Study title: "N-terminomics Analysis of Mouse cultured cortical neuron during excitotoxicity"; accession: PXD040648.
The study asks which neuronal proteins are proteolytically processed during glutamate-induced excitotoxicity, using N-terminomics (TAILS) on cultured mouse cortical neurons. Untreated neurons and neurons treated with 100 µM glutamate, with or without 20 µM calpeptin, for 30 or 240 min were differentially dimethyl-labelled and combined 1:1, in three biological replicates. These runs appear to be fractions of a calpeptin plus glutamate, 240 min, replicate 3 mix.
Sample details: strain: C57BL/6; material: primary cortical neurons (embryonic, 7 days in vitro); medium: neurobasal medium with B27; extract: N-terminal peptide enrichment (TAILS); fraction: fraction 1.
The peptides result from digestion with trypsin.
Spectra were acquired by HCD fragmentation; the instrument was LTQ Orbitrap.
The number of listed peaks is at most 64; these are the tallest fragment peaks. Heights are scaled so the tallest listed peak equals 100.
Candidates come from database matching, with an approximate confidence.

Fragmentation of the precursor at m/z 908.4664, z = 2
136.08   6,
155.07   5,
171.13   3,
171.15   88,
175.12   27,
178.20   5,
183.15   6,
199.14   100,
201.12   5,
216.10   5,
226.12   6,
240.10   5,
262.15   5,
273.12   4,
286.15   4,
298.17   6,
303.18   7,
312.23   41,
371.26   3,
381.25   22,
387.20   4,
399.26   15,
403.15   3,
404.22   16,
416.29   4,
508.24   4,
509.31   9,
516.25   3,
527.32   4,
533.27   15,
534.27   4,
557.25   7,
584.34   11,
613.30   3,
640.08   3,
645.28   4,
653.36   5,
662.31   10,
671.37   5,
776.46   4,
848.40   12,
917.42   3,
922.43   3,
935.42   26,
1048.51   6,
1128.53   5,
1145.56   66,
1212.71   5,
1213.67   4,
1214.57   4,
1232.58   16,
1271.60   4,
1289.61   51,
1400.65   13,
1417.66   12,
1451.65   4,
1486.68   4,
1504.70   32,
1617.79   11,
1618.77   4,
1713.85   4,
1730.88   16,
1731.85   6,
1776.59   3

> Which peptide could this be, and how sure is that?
{"[Dimethyl]-GLLSQGSPLSWEETQR": "90%"}

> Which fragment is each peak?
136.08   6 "?",
155.07   5 "?",
171.13   3 "?",
171.15   88 "a2",
175.12   27 "y1",
178.20   5 "?",
183.15   6 "?",
199.14   100 "b2",
201.12   5 "int. LS",
216.10   5 "int. SQ",
226.12   6 "?",
240.10   5 "?",
262.15   5 "?",
273.12   4 "int. SQG",
286.15   4 "y2-NH3",
298.17   6 "int. SPL",
303.18   7 "y2",
312.23   41 "b3",
371.26   3 "a4",
381.25   22 "b4-H2O",
387.20   4 "y3-NH3",
399.26   15 "b4",
403.15   3 "?",
404.22   16 "y3",
416.29   4 "?",
508.24   4 "?",
509.31   9 "b5-H2O",
516.25   3 "y4-NH3",
527.32   4 "b5",
533.27   15 "y4",
534.27   4 "?",
557.25   7 "?",
584.34   11 "b6",
613.30   3 "int. PLSWE",
640.08   3 "?",
645.28   4 "y5-NH3",
653.36   5 "b7-H2O",
662.31   10 "y5",
671.37   5 "b7",
776.46   4 "?",
848.40   12 "y6",
917.42   3 "y7-H2O",
922.43   3 "?",
935.42   26 "y7",
1048.51   6 "y8",
1128.53   5 "y9-NH3",
1145.56   66 "y9",
1212.71   5 "?",
1213.67   4 "?",
1214.57   4 "y10-H2O",
1232.58   16 "y10",
1271.60   4 "y11-H2O",
1289.61   51 "y11",
1400.65   13 "y12-NH3",
1417.66   12 "y12",
1451.65   4 "?",
1486.68   4 "y13-H2O",
1504.70   32 "y13",
1617.79   11 "y14",
1618.77   4 "?",
1713.85   4 "y15-NH3",
1730.88   16 "y15",
1731.85   6 "?",
1776.59   3 "?"